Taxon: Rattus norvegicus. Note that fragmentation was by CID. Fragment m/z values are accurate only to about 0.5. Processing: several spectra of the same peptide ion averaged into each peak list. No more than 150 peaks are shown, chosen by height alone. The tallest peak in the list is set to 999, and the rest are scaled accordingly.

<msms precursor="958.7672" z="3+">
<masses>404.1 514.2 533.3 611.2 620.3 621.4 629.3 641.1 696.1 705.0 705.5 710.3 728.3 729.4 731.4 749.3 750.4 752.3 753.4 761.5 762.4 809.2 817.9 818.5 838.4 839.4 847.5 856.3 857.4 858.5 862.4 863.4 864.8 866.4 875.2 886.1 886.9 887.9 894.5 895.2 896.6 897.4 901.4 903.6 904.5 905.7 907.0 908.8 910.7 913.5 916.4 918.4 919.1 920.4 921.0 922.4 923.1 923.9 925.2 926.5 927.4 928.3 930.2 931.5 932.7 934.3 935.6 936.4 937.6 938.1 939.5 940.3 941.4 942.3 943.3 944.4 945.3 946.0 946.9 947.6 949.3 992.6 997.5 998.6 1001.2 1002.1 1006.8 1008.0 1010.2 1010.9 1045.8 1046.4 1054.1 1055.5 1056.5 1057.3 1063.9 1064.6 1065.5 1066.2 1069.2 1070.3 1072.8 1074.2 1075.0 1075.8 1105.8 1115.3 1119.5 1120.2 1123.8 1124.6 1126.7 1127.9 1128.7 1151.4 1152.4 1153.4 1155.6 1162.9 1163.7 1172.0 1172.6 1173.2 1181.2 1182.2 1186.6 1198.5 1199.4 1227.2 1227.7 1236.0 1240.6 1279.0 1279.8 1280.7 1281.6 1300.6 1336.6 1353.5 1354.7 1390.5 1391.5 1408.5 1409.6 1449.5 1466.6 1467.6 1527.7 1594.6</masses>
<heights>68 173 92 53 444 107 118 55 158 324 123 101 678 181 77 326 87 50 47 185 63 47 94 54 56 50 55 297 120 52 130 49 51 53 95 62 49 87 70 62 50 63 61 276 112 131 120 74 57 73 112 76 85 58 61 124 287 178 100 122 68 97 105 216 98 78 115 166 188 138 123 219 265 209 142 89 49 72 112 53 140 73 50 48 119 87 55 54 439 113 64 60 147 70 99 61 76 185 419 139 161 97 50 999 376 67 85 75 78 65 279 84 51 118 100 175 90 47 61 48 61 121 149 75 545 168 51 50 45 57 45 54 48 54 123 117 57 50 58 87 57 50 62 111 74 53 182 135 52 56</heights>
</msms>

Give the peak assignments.
404.1 → y3
533.3 → y4
620.3 → y5
749.3 → y6
862.4 → y7
949.3 → y8
1064.6 → y9
1151.4 → y10
1408.5 → y12
705.0 → y12++
761.5 → y13++
817.9 → y14++
875.2 → y15++
903.6 → y16++
1010.2 → y18++
1074.2 → y19++
1123.8 → y20++
1181.2 → y21++
514.2 → b5
629.3 → b6
728.3 → b7
856.3 → b8
1240.6 → b12
1353.5 → b13
1466.6 → b14
931.5 → y8-H2O
1046.4 → y9-H2O
611.2 → b6-H2O
710.3 → b7-H2O
1172.0 → b22++ or y21-H2O++
621.4 → y5 isotope
729.4 → b7 isotope
750.4 → y6 isotope
857.4 → b8 isotope
863.4 → y7 isotope
1152.4 → y10 isotope
1354.7 → b13 isotope
1409.6 → y12 isotope
1467.6 → b14 isotope

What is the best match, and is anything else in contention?
SDDPVDVQVNGNLIQESDSLESEDNR (prob. 0.99)

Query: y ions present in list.
y3, y4, y5, y6, y7, y8, y9, y10, y12, y13, y14, y15, y16, y18, y19, y20 and y21.

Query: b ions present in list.
b5, b6, b7, b8, b12, b13 and b14.

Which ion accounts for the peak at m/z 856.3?
Identity of m/z 856.3: b8 - the first 8 residues (SDDPVDVQ), charge 1+.

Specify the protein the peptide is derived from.
Proton-coupled zinc antiporter SLC30A1 (Slc30a1, Q62720), residues 213 to 238.